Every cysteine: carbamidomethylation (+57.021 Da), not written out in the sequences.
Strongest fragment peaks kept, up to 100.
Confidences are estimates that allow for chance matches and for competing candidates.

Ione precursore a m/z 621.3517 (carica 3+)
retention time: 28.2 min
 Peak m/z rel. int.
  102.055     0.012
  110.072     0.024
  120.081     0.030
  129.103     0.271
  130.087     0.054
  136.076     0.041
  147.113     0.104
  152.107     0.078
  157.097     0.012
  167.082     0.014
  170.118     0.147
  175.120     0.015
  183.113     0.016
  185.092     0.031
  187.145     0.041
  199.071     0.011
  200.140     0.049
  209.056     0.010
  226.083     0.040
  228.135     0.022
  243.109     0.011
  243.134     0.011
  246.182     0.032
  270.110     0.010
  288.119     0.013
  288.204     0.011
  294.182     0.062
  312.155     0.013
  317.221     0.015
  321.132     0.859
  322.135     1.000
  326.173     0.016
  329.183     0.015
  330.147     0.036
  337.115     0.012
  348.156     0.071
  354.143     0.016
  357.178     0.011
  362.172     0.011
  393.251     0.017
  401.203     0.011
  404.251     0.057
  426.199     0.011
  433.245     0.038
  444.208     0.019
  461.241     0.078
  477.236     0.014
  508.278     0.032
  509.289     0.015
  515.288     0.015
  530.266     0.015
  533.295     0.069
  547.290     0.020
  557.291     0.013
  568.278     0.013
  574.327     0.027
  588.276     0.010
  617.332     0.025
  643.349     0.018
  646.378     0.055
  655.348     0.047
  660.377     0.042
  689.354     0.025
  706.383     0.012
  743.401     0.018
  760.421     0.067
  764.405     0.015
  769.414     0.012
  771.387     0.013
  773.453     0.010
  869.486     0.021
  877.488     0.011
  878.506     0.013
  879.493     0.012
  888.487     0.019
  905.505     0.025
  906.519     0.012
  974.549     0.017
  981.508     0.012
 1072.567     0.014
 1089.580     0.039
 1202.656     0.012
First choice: AKPSYLIDK[hydroxyisobutyryl]NLESAVK
Confidence: very likely
Modified residues: hydroxyisobutyrylation on K9
Molecular formula: C84H140N20O27
Calculated monoisotopic mass: 1861.0197 Da
Mass error: +7.3 ppm
Explained intensity: 26%
Cleavages seen: 12 of 15
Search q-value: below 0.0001
Protein's organism: Mus musculus
Measured neutral mass: 1861.033 Da
Matched peaks: 147.113 y1, 246.182 y2, 317.221 y3, 404.251 y4, 533.295 y5, 646.378 y6, 760.421 y7, 974.549 y8, 1089.580 y9, 1202.656 y10, 200.140 b2, 547.290 b5, 660.377 b6, 773.453 b7, 888.487 b8, 129.103 y1-18, 130.087 y1-17, 515.288 y5-18, 743.401 y7-17, 1072.567 y9-17, 183.113 b2-17, 530.266 b5-17, 643.349 b6-17, 764.405 b13-18^2, 102.055 imm E, 136.076 imm Y

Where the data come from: The sample was prepared from Mus musculus. The peptides result from digestion with trypsin. MS/MS on Q Exactive Plus, fragmentation by HCD.